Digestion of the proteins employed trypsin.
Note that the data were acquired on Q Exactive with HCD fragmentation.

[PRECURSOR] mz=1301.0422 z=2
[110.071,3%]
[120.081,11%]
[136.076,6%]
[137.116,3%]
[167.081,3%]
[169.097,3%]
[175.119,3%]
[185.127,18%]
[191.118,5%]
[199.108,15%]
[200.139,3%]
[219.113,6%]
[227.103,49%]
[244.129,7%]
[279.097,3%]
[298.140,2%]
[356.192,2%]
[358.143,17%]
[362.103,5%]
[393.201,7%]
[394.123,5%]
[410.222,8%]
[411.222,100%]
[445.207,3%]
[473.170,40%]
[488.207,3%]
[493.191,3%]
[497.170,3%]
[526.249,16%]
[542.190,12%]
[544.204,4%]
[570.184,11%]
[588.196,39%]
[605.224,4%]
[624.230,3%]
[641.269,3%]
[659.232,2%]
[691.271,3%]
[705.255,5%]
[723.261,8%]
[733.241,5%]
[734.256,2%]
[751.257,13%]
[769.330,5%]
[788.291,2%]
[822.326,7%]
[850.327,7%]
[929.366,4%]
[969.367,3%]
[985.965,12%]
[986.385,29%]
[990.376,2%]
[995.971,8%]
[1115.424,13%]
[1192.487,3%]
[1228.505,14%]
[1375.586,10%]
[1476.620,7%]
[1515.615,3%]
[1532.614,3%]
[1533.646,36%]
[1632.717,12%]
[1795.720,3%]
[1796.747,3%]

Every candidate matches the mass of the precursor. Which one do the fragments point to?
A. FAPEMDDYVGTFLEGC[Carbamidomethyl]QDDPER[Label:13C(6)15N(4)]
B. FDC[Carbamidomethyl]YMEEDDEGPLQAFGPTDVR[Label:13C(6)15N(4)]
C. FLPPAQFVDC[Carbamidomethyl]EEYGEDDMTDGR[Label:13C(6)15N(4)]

Pick A, FAPEMDDYVGTFLEGC[Carbamidomethyl]QDDPER[Label:13C(6)15N(4)]. Per candidate, the matched b and y ions number 17 for A, 1 for B and 1 for C.

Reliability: 0.99
Matched peaks: 185.127 y1, 411.222 y3, 526.249 y4, 641.269 y5, 769.330 y6, 929.366 y7, 986.385 y8, 1115.424 y9, 1228.505 y10, 1375.586 y11, 1476.620 y12, 1533.646 y13, 1632.717 y14, 219.113 b2, 445.207 b4, 691.271 b6, 969.367 b8, 788.291 b7-H2O, 191.118 a2, 169.097 internal AP, 199.108 internal PE-CO, 227.103 internal PE, 279.097 internal DY, 298.140 internal APE, 358.143 internal PEM, 362.103 internal MDD, 394.123 internal DDY, 473.170 internal PEMD, 493.191 internal DDYV, 588.196 internal PEMDD, 751.257 internal PEMDDY, 120.081 immonium F, 136.076 immonium Y